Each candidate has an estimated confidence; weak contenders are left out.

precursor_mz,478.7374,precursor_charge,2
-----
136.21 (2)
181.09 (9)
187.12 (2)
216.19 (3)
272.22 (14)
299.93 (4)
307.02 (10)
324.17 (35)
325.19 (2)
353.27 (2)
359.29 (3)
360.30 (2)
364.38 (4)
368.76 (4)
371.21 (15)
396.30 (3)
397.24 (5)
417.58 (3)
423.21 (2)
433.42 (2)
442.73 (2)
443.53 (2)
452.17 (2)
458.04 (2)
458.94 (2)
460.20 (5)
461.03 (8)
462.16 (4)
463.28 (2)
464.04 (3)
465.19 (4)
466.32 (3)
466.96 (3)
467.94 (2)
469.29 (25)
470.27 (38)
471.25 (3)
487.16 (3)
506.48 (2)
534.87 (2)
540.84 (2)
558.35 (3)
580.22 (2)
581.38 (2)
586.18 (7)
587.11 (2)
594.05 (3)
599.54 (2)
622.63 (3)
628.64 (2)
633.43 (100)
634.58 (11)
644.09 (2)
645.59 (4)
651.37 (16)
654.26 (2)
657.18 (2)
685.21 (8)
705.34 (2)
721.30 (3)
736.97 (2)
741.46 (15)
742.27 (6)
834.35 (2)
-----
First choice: YC(cam)YVVPR [99%]
Intensity explained: 55%
Bond coverage: 4 of 6
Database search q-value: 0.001
Taxon: Saccharomyces cerevisiae
Neutral mass: 955.460 Da
Residues whose order the peaks leave open: Y1-C2, P6-R7
Fragment assignments:
ion	m/z
y2	272.22
b2-NH3	307.02
b2	324.17
y3	371.21
y4	470.27
y4 isotope	471.25
b3	487.16
b4	586.18
b4 isotope	587.11
y5	633.43
y5 isotope	634.58
b5	685.21

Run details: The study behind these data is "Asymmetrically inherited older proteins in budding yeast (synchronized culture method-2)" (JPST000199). The sample analysed here came from Saccharomyces cerevisiae. Sample details: run type: fraction series; material: mother cells; time: one synchronized cell cycle from virgin G1 cells; fraction: 21. The digesting enzyme was trypsin. Data were collected on LTQ Orbitrap. Expect fragment mass errors of up to 0.5 m/z.